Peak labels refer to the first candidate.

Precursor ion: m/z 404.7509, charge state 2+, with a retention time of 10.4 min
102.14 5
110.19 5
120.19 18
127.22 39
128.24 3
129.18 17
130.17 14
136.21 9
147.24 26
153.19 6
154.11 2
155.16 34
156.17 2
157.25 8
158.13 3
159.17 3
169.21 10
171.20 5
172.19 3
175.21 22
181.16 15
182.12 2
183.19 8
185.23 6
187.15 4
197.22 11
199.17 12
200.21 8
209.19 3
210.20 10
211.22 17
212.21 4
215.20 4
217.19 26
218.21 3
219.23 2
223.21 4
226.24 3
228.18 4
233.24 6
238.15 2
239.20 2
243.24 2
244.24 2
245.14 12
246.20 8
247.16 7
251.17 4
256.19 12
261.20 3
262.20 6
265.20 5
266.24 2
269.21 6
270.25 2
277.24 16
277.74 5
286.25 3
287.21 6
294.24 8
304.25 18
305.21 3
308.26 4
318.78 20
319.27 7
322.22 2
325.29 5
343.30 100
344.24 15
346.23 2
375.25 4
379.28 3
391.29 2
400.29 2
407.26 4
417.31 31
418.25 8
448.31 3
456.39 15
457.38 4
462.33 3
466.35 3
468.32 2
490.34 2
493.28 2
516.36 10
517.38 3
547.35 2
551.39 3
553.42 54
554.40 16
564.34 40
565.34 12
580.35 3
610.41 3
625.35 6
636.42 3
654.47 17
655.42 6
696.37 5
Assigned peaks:
y1 +K 147.24
y3 +PV 343.30
y4 +L 456.39
y5 +P 553.42
y5(2+) 277.24
y6 +T 654.47
b2 +GP 155.16
b3 +T 256.19
b5 +PL 466.35
y1-18 129.18
b3-18 238.15
b5-18 448.31
a2 127.22
y4+i 457.38
y5+i 554.40
y6+i 655.42
Candidates, best first:
1) GPTPLPVK: 0.99
Modifications: none; Formula: C38H65N9O10; Theoretical neutral mass: 807.4854 Da; Cleavages seen: 5 of 7; Residues whose order the peaks leave open: G1-P2, P6-V7

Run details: Taxon: Nitrosopumilus maritimus SCM1. Sample details: strain: SCM1; material: whole cells; medium: trace metal clean medium with 1 mM ammonia. The digestion used trypsin. Data were collected on Orbitrap Fusion. The fragment scans are low resolution (about ±0.5 m/z).